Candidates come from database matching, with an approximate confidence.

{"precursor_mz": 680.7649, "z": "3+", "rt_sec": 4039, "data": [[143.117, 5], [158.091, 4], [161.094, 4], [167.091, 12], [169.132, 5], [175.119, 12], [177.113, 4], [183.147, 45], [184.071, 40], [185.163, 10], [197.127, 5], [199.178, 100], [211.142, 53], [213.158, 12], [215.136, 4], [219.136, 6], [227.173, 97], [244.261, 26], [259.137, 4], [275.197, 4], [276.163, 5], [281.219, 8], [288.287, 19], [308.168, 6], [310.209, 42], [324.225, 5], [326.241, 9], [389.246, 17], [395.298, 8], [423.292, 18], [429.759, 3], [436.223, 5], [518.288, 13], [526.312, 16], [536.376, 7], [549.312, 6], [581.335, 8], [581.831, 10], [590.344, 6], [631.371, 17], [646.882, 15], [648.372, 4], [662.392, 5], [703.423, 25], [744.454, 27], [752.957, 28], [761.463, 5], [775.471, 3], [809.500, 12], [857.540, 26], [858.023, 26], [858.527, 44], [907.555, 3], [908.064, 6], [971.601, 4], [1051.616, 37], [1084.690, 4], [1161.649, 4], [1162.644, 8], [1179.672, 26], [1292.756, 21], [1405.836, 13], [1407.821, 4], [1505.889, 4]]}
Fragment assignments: y1 175.119, y2 276.163, y3 389.246, y4 518.288, y5 631.371, y6 744.454, y7 857.540, y8 1051.616, y8++ 526.312, y9 1179.672, y9++ 590.344, y10 1292.756, y10++ 646.882, y11 1405.836, y11++ 703.423, y12++ 752.957, y13++ 809.500, y14++ 858.023, y15++ 907.555, b2 227.173, b3 326.241, b4 423.292, b5 536.376, y1-NH3 158.091, y2-NH3 259.137, y9-NH3 1162.644, y9-H2O++ 581.335, y9-NH3++ 581.831, a2 199.178, a4 395.298, internal VP-CO 169.132, internal PL-CO 183.147, internal LV-CO 185.163, internal VP 197.127, internal PL 211.142, internal LV 213.158, internal LT 215.136, internal H(+57.02)L 308.168, internal LVP 310.209, internal LQH(+57.02) 436.223, internal LLQH(+57.02) 549.312, y14++ 13C 858.527, y15++ 13C 908.064
Match: LLVPLVLLQH(+57.02)LLLELTR
Certainty: 0.90
Close rivals: none in contention
PTMs: carbamidomethylation on H10 | Formula: C97H170N24O23 | Explained intensity: 83% | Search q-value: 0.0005 | Measured neutral mass: 2039.273 Da | Stretches of unproven order: none

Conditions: The digesting enzyme was trypsin. Ion dissociation was performed by HCD.